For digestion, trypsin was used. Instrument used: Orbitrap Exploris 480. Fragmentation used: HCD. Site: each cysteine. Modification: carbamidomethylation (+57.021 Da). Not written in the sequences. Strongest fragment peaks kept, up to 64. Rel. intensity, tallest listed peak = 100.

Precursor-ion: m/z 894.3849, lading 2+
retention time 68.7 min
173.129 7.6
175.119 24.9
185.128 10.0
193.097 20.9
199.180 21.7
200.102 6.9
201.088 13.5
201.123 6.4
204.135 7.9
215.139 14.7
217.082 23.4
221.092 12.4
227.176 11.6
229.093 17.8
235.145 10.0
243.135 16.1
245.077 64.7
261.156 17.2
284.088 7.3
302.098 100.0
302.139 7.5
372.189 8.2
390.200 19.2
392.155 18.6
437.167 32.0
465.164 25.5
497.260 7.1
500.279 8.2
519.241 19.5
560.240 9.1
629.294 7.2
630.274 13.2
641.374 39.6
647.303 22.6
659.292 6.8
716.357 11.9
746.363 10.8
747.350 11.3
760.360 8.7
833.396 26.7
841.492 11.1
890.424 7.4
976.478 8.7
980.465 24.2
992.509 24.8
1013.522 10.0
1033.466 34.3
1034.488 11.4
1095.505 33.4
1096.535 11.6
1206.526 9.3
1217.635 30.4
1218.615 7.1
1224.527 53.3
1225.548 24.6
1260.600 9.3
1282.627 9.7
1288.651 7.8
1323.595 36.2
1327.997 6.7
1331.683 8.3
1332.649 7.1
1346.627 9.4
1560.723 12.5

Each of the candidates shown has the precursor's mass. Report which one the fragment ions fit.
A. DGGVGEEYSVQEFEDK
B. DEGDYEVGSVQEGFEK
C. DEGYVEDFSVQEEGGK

Answer C: DEGYVEDFSVQEEGGK.

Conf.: 0.99
What each peak is: int(GY-CO) at 193.097, y2 at 204.135, a2 at 217.082, int(GY) at 221.092, b2 at 245.077, y3 at 261.156, b3-H2O at 284.088, b3 at 302.098, y4-H2O at 372.189, y4 at 390.200, a4 at 437.167, b4 at 465.164, y5 at 519.241, y6-H2O at 629.294, y6-NH3 at 630.274, y6 at 647.303, y7 at 746.363, y8 at 833.396, y9 at 980.465, y10 at 1095.505, y11-H2O at 1206.526, y11 at 1224.527, y12 at 1323.595